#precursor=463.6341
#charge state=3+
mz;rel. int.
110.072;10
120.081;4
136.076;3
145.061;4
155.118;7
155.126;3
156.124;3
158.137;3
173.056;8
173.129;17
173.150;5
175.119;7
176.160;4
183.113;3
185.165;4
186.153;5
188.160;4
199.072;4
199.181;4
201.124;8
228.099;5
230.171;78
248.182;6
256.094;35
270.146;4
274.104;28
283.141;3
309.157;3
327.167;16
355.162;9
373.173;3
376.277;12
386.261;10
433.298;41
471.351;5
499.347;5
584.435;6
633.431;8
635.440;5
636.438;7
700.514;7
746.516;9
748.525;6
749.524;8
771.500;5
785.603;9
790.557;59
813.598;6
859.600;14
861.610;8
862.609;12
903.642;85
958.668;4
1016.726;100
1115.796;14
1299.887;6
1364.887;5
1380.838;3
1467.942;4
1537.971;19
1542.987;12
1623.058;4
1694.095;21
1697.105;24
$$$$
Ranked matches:
- GDTVLLK(tmt)GK(tmt), 0.99
Mods: a TMT 6/10/11-plex tag on K7 and a TMT 6/10/11-plex tag on K9
Formula: C57[13C]8H115N13[15N]2O17
Monoisotopic mass: 1387.8804 Da
Precursor error: +0.0 ppm
Cleavages seen: 7 of 8
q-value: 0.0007
Organism: Homo sapiens
Observed mass: 1387.880 Da
Order not shown by the fragments: G1-D2
Peaks accounted for: a2 (145.061), b2 (173.056), internal-TV-CO (173.129), internal-TV-H2O (183.113), internal-TV (201.124), intact tag (230.171), b3-H2O (256.094), b3 (274.104), b4-H2O (355.162), b4 (373.173), y1 (376.277), y2 (433.298), internal-LK(tmt) (471.351), internal-LLK(tmt) (584.435), y3 (790.557), y4 (903.642), y5 (1016.726), y6 (1115.796)

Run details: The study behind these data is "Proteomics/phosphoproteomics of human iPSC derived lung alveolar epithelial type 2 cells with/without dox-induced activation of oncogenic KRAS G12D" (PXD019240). Biological source: Homo sapiens. Experimental condition: strain: iPSC line with NKX2-1 GFP and SFTPC tdTomato reporters; material: iPSC-derived alveolar epithelial type 2 cells; genotype: doxycycline-inducible KRAS G12D in AAVS1; extract: whole proteome; tmt mix: doxycycline vs vehicle. Enzyme used for proteolysis: trypsin. Note that the instrument was Q Exactive HF-X. Fragment m/z values are singly charged equivalents where a charge could be assigned, and as recorded otherwise.